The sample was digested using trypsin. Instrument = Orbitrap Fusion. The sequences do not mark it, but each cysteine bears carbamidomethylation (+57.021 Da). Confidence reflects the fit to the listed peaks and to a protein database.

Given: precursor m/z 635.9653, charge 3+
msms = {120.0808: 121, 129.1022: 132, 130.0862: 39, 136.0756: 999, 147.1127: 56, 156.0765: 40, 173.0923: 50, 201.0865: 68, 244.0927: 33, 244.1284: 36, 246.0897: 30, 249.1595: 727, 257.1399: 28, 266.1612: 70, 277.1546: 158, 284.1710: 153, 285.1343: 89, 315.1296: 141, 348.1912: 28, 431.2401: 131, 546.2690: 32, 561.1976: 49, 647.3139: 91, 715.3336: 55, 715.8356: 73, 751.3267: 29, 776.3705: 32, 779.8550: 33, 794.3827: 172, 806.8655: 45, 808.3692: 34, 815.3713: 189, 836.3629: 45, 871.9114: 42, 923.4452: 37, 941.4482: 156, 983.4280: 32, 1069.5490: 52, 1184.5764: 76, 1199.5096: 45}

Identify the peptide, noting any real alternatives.
* YLAENMDKFFTDFHK: secure

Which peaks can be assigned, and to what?
120.0808 -> imm. F, 129.1022 -> y1-H2O, 130.0862 -> y1-NH3, 136.0756 -> imm. Y, 147.1127 -> y1, 173.0923 -> int. AE-CO, 201.0865 -> int. AE, 244.0927 -> int. EN, 244.1284 -> int. DK, 246.0897 -> int. NM, 249.1595 -> a2, 257.1399 -> int. FH-CO, 266.1612 -> y2-H2O, 277.1546 -> b2, 284.1710 -> y2, 285.1343 -> int. FH, 315.1296 -> int. AEN, 348.1912 -> b3, 431.2401 -> y3, 546.2690 -> y4, 647.3139 -> y5, 715.3336 -> y11²⁺, 715.8356 -> y11²⁺+i, 776.3705 -> y6-H2O, 779.8550 -> y12²⁺, 794.3827 -> y6, 806.8655 -> y13-NH3²⁺, 815.3713 -> y13²⁺, 871.9114 -> y14²⁺, 923.4452 -> y7-H2O, 941.4482 -> y7, 1069.5490 -> y8, 1184.5764 -> y9